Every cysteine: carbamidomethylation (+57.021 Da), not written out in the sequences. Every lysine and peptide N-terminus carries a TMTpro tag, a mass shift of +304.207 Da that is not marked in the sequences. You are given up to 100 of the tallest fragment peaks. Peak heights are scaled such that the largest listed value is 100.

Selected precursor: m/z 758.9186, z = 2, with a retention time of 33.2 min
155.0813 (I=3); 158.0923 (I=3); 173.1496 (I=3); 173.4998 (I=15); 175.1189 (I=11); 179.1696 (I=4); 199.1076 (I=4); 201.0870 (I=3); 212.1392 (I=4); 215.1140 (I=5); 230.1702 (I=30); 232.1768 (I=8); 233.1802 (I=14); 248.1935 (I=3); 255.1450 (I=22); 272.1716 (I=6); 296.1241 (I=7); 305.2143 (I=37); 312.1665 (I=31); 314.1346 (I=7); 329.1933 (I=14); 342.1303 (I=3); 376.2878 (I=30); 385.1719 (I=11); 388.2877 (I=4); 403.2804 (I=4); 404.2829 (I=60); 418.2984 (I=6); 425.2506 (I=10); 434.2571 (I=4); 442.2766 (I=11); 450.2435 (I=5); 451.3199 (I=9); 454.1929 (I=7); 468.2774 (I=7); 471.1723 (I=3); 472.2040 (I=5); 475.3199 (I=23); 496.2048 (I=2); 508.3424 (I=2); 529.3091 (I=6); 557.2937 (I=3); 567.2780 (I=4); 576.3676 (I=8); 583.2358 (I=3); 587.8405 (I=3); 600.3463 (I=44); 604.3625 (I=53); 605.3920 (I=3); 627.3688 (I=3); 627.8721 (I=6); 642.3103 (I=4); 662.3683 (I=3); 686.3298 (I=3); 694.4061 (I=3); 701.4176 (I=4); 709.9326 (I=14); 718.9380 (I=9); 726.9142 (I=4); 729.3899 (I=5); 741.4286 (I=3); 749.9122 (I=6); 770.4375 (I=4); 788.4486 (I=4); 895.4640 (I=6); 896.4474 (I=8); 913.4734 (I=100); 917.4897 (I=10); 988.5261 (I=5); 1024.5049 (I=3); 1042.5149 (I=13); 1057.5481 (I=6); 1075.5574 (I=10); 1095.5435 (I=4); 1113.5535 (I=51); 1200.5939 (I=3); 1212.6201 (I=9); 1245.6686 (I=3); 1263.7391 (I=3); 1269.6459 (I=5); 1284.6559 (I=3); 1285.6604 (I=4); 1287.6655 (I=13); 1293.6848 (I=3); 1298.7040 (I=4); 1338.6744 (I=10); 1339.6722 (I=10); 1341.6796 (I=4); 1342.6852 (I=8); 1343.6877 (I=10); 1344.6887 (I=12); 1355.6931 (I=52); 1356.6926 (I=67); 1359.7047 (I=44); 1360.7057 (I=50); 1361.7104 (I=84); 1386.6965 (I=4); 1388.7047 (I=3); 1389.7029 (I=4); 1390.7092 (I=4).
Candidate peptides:
1. VAEPSEASLGPR (99%)
Elemental formula: C59[13C]7H110N16[15N]2O22
Mass error: +0.6 ppm
Intensity explained: 51%
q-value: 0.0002
Observed mass: 1515.823 Da
Order taken from the database: none
Peak annotations: y1 at 175.1189; y2 at 272.1716; y3 at 329.1933; y4 at 442.2766; y5 at 529.3091; y6 at 600.3463; y7 at 729.3899; y9 at 913.4734; y10 at 1042.5149; y11 at 1113.5535; b1 at 404.2829; b2 at 475.3199; b3 at 604.3625; b4 at 701.4176; b5 at 788.4486; b6 at 917.4897; b7 at 988.5261; b8 at 1075.5574; b10 at 1245.6686; y1-NH3 at 158.0923; y2-NH3 at 255.1450; y3-NH3 at 312.1665; y4-NH3 at 425.2506; y9-H2O at 895.4640; y9-NH3 at 896.4474; y10-H2O at 1024.5049; y11-H2O at 1095.5435; b5-H2O at 770.4375; b8-H2O at 1057.5481; a1 at 376.2878; a3 at 576.3676; prec-H2O^2+ at 749.9122; int GP at 155.0813; int AE at 201.0870; int EPS-H2O at 296.1241; int EPS at 314.1346; int AEPS at 385.1719; int PSEAS at 472.2040; intact tag at 305.2143

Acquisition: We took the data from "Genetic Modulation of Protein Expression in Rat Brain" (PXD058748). Sample source (organism): Rattus norvegicus. Sample details: material: whole brain. Protease: trypsin. The mass spectrometer used was Orbitrap Fusion, with HCD as the fragmentation method.